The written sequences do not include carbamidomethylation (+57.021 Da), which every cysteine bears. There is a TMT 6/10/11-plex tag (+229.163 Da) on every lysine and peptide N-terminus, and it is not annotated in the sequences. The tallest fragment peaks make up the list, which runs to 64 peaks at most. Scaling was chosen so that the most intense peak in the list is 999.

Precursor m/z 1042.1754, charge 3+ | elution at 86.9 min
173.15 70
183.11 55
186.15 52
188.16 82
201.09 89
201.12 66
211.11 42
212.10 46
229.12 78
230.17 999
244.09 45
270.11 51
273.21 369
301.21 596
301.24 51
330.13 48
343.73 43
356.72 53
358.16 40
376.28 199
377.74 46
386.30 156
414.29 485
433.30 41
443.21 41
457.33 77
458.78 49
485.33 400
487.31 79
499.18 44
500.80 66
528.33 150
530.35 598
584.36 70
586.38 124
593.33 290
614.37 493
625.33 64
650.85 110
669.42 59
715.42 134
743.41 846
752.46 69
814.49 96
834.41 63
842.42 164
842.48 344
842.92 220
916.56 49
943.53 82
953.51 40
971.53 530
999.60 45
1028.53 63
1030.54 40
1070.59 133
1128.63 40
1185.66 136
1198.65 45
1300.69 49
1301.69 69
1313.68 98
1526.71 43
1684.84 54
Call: ALAEEVEVQDGPNDDGEM(+15.99)FM(+15.99)RPGK, near certain, 99%
PTMs: oxidation on M18 and oxidation on M20
Monoisotopic mass: 3123.4895 Da
Mass error: +4.8 ppm
Explained intensity: 77%
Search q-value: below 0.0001
From protein: Cytochrome c1, heme protein, mitochondrial (Cyc1, Q9D0M3)
Location: 147-170
Taxon: Mus musculus
Residues whose order the peaks leave open: G11-M20
Fragment matches:
- 230.17: tag ion
- 743.41: b5
- 530.35: y3
- 301.21: b1
- 971.53: b7
- 614.37: b4
- 414.29: b2
- 485.33: b3
- 273.21: a1
- 842.48: b6
- 376.28: y1
- 386.30: a2
- 715.42: a5
- 1070.59: b8
- 586.38: a4
- 1313.68: b10
- 814.49: a6
- 201.09: int. AE
- 943.53: a7
- 229.12: int. EV
- 457.33: a3
- 201.12: int. EV-CO
- 669.42: y4-NH3
- 270.11: int. DGP
- 916.56: y6-CH4SO
- 330.13: int. AEE
- 212.10: int. PN
- 244.09: int. QD
- 1198.65: b9
- 499.18: int. PNDDG
- 343.73: y4^2
- 211.11: int. EV-H2O
- 433.30: y2
- 443.21: int. LAEE
- 953.51: b7-H2O
- 358.16: int. EEV

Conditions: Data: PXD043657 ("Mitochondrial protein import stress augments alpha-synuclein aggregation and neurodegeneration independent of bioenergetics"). Species of origin: Mus musculus. The sample: material: spinal cord, Triton X-100 insoluble fraction; extract: 0.5% Triton X-100 insoluble fraction. The proteins underwent trypsin digestion. Instrument = Orbitrap Fusion Lumos.